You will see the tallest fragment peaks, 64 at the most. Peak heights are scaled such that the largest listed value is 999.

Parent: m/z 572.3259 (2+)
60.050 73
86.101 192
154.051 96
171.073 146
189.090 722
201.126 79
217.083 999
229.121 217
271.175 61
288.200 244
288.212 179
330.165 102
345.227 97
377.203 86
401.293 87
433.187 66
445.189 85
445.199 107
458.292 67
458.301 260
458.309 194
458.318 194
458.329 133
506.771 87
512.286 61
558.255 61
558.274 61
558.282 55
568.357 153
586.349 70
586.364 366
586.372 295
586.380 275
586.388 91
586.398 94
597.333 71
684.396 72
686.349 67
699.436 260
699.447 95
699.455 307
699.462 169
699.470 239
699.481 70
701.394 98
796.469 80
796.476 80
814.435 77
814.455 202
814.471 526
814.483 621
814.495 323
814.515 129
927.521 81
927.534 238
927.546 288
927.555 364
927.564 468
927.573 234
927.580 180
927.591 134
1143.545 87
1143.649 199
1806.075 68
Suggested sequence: SELDLQGIRI [99%]
Error: +6.7 ppm; Explained intensity: 38%; Organism: Homo sapiens
Assigned peaks:
- b2, 217.083
- a2, 189.090
- y7, 814.483
- y8, 927.564
- y5, 586.364
- y6, 699.455
- y2, 288.200
- y4, 458.309
- b3, 330.165
- b9++, 506.771
- y3, 401.293
- b4, 445.189
- y7-H2O, 796.469
- b6, 686.349
- y2-NH3, 271.175
- b5, 558.274

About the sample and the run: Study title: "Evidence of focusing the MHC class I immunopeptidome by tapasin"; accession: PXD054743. Taxonomy: Homo sapiens. Sample details: strain: LCL 721.220; material: B-lymphoblast cell line; genotype: HLA-B*44:05 with tapasin; extract: MHC class I immunoaffinity purified peptides, acid eluted; fraction: 6. The peptides went into the measurement without being digested by a protease. Acquired on TripleTOF 5600.